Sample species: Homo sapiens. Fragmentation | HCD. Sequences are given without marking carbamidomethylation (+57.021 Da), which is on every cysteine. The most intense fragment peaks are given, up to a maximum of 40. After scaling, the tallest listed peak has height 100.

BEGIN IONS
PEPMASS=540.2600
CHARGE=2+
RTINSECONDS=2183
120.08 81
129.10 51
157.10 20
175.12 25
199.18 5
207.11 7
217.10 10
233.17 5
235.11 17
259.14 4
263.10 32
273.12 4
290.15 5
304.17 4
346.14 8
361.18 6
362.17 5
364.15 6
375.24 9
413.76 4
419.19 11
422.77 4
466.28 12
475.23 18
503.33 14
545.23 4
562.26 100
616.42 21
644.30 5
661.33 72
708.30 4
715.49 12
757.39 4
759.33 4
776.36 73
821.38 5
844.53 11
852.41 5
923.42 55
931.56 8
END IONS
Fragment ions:
175.12	y1
290.15	y2
361.18	y3
475.23	y4
562.26	y5
661.33	y6
776.36	y7
923.42	y8
157.10	b2
304.17	b3
419.19	b4
273.12	y2-NH3
545.23	y5-NH3
644.30	y6-NH3
759.33	y7-NH3
129.10	a2
235.11	internal FD-CO
263.10	internal FD
362.17	internal VFD
120.08	F immonium
Hits:
- GVFDVSNADR | 99%
Mods: none; Theoretical neutral mass: 1078.5043 Da; Share of listed intensity explained: 79%; Species: Homo sapiens; Neutral mass: 1078.505 Da; Stretches of unproven order: G1-V2